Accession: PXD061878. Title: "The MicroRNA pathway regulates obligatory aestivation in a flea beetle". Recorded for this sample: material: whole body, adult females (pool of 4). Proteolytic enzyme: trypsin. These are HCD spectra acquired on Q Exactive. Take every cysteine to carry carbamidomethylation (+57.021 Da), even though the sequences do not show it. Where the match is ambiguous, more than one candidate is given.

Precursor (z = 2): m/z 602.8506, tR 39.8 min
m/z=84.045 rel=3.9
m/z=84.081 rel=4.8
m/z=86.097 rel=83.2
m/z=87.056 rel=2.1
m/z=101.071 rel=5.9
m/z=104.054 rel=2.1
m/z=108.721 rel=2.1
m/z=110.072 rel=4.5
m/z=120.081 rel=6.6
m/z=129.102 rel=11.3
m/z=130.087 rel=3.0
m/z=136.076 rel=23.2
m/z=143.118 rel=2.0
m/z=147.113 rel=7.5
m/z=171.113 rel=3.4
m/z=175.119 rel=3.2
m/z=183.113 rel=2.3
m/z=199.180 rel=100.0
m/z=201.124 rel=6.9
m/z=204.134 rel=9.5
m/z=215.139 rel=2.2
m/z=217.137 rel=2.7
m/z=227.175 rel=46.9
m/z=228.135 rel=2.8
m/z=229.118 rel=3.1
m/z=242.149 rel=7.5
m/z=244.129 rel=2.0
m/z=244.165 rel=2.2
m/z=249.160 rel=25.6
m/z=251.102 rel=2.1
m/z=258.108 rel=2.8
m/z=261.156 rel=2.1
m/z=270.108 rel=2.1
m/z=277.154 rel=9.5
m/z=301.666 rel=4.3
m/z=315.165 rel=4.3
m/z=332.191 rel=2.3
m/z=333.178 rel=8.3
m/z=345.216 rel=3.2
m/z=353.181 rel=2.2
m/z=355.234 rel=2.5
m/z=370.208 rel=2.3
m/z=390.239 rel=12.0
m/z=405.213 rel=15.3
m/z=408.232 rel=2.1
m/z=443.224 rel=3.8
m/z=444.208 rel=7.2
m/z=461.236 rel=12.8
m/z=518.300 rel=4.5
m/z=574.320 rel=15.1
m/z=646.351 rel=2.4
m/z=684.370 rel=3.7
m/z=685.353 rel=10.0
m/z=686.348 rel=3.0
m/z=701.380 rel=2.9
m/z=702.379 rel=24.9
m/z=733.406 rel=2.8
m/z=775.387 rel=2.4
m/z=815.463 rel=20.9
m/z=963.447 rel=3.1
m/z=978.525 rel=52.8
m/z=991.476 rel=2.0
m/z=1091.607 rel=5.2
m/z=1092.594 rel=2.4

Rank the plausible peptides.
IIYIQIQEGK 0.99

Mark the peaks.
a2 199.180 | imm. L/I 86.097 | y8 978.525 | b2 227.175 | internal IY-CO 249.160 | y6 702.379 | imm. Y 136.076 | y7 815.463 | internal YIQ 405.213 | y5 574.320 | y4 461.236 | b3 390.239 | y1-H2O 129.102 | y6-NH3 685.353 | y2 204.134 | internal IY 277.154 | y3 333.178 | y1 147.113 | internal IQ 242.149 | y4-NH3 444.208 | imm. Q 101.071 | y9 1091.607 | imm. K-NH3 84.081 | internal IYIQ 518.300 | y3-H2O 315.165 | imm. E-H2O 84.045 | y4-H2O 443.224 | y6-H2O 684.370 | y1-NH3 130.087 | internal QE 258.108 | internal IQI 355.234 | internal QIQ 370.208 | y7^2 408.232

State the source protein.
Uncharacterized protein (PSYICH_LOCUS9051, A0A9P0GAM3), residues 418 to 427.

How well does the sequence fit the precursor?
Theoretical m/z = 602.8504, thus error = +0.3 ppm.

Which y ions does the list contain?
y1, y2, y3, y4, y5, y6, y7, y8 and y9.